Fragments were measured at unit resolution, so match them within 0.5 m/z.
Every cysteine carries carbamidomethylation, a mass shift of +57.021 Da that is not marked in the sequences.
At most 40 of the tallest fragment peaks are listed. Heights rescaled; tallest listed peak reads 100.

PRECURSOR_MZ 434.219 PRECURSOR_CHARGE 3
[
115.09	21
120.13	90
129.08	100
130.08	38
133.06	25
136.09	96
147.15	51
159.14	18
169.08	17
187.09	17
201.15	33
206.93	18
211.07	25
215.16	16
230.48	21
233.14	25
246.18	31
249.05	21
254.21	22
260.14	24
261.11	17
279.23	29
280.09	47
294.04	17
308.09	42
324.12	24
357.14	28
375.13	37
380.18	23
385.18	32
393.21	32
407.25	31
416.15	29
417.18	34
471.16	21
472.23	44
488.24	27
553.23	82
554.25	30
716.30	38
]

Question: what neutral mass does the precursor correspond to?
Applying (m/z − 1.00728) × 3 yields 1299.635 Da.

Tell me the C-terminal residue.
Residue: lysine (K).

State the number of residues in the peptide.
10 residues long.

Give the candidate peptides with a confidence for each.
MKDIPYCFVK
Match probability: 0.99

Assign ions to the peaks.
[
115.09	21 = n/a
120.13	90 = F immonium
129.08	100 = y1-H2O+
130.08	38 = n/a
133.06	25 = n/a
136.09	96 = Y immonium
147.15	51 = y1+
159.14	18 = n/a
169.08	17 = n/a
187.09	17 = n/a
201.15	33 = n/a
206.93	18 = n/a
211.07	25 = n/a
215.16	16 = n/a
230.48	21 = n/a
233.14	25 = n/a
246.18	31 = y2+
249.05	21 = n/a
254.21	22 = n/a
260.14	24 = b2+
261.11	17 = n/a
279.23	29 = n/a
280.09	47 = n/a
294.04	17 = n/a
308.09	42 = n/a
324.12	24 = n/a
357.14	28 = b3-H2O+
375.13	37 = b3+
380.18	23 = n/a
385.18	32 = n/a
393.21	32 = y3+
407.25	31 = y6++
416.15	29 = n/a
417.18	34 = n/a
471.16	21 = b4-NH3+
472.23	44 = n/a
488.24	27 = b4+
553.23	82 = y4+
554.25	30 = y4+ iso1
716.30	38 = y5+
]

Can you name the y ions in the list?
y1, y2, y3, y4, y5 and y6.